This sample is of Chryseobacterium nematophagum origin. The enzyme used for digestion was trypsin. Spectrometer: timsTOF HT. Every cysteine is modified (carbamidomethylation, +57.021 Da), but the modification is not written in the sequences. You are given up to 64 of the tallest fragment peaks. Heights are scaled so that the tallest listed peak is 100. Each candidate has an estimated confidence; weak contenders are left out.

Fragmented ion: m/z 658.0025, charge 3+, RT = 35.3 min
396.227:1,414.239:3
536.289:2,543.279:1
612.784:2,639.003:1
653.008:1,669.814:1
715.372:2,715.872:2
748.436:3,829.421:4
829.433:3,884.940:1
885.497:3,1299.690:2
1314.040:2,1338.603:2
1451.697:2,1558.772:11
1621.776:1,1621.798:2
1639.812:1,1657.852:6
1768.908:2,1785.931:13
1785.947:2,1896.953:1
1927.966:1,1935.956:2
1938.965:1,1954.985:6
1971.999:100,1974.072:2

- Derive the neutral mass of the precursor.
  With 1.00728 as the proton mass, (m/z − 1.00728) × 3 = 1970.986 Da.

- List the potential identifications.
  GEKVEETQWHNLVAFGK, probability 99%

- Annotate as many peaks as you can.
  precursor	1972.00
y15	1785.93
y13	1558.77
y14	1657.85
y14²⁺	829.42
y8	885.50
y7	748.44
b4	414.24
y15-NH3	1768.91
b12	1451.70
y9²⁺	536.29
b14	1621.80
y12²⁺ 13C	715.87
b10²⁺	612.78
b11	1338.60
y12²⁺	715.37
b11²⁺	669.81
y16-H2O	1896.95
b5	543.28
b15²⁺	884.94
y14-H2O	1639.81
b4-H2O	396.23

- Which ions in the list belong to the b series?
  b4, b5, b10, b11, b12, b14 and b15.

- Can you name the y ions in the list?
  y7, y8, y9, y12, y13, y14 and y15.